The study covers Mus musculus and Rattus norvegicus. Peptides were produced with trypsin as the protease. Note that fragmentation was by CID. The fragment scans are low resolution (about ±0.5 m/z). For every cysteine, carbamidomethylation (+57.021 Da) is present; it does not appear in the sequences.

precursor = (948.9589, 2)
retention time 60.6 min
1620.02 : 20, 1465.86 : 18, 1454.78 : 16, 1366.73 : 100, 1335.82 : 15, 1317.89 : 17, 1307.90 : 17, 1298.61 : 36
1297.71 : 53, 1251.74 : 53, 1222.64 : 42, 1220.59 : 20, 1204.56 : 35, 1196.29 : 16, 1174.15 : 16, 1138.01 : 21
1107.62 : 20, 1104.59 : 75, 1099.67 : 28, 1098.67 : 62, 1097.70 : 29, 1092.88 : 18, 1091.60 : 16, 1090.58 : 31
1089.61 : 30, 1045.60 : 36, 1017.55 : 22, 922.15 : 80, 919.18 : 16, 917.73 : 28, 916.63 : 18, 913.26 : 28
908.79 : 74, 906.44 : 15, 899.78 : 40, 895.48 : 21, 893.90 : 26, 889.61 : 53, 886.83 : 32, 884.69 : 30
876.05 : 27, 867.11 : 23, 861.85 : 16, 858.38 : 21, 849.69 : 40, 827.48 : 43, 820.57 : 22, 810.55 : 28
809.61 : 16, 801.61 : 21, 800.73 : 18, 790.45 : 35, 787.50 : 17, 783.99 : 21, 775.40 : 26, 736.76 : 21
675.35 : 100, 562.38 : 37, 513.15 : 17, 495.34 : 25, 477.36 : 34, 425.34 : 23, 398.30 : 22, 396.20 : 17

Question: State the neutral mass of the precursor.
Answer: Applying (m/z − 1.00728) × 2 yields 1895.903 Da.

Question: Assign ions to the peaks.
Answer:
| m/z | ion |
|---|---|
| 425.34 | y3 +FMK |
| 562.38 | y4 +H |
| 675.35 | y5 +L |
| 790.45 | y6 +D |
| 889.61 | y7 +V |
| 1017.55 | y8 +K |
| 1104.59 | y9 +S |
| 1251.74 | y10 +F |
| 1366.73 | y11 +D |
| 1465.86 | y12 +V |
| 783.99 | y13(2+) +T |
| 827.48 | y14(2+) +S |
| 884.69 | y15(2+) +N |
| 1107.62 | b10 |
| 1222.64 | b11 +D |
| 1335.82 | b12 +L |
| 810.55 | b14(2+) +HF |
| 775.40 | b7-18 |
| 1089.61 | b10-18 |
| 1090.58 | b10-17 |
| 1454.78 | b13-18 |
| 1091.60 | b10-17+i |

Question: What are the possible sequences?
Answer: ENSTVDFSKVDLHFMK
Conf.: very strong, 99%
Other possibilities: none

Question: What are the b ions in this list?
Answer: b10, b11, b12 and b14.

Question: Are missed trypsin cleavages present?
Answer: 1 altogether: after K9.

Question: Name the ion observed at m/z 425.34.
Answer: It is y3 at m/z 425.34: the last 3 residues (FMK), charge 1+.

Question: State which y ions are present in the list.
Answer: y3, y4, y5, y6, y7, y8, y9, y10, y11, y12, y13, y14 and y15.